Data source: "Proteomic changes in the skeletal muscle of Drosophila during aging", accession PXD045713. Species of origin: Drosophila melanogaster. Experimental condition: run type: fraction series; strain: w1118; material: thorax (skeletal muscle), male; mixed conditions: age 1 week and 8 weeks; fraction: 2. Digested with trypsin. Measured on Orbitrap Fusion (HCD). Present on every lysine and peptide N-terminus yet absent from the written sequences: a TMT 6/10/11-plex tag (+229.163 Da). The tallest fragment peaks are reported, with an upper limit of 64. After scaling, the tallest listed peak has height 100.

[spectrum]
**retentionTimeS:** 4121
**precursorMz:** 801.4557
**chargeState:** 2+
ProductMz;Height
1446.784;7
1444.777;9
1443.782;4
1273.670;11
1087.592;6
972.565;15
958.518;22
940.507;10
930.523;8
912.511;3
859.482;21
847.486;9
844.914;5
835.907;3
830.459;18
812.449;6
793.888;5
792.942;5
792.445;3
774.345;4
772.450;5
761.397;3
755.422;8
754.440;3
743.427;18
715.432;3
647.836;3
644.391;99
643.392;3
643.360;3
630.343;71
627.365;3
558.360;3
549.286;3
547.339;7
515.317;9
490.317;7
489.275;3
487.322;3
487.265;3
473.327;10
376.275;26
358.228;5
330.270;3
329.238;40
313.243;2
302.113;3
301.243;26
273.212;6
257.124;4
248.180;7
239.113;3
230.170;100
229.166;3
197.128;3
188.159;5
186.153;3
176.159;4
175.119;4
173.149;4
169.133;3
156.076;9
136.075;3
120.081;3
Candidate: VWDISQPGNK
Match confidence: 99%
PTMs: only the fixed ones | Chemical formula: C67[13C]8H118N16[15N]2O20 | Calculated mass: 1600.8979 Da | Error: -0.6 ppm | Explained intensity: 78% | Order not shown by the fragments: none
Peak annotations: 230.170 -> intact tag | 301.243 -> a1 | 302.113 -> internal WD | 329.238 -> b1 | 376.275 -> y1 | 487.322 -> a2 | 490.317 -> y2 | 515.317 -> b2 | 547.339 -> y3 | 627.365 -> y4-NH3 | 630.343 -> b3 | 644.391 -> y4 | 715.432 -> a4 | 743.427 -> b4 | 755.422 -> y5-NH3 | 772.450 -> y5 | 792.445 -> prec-H2O^2+ | 792.942 -> prec-NH3^2+ | 812.449 -> b5-H2O | 830.459 -> b5 | 859.482 -> y6 | 930.523 -> a6 | 940.507 -> b6-H2O | 958.518 -> b6 | 972.565 -> y7 | 1087.592 -> y8 | 1273.670 -> y9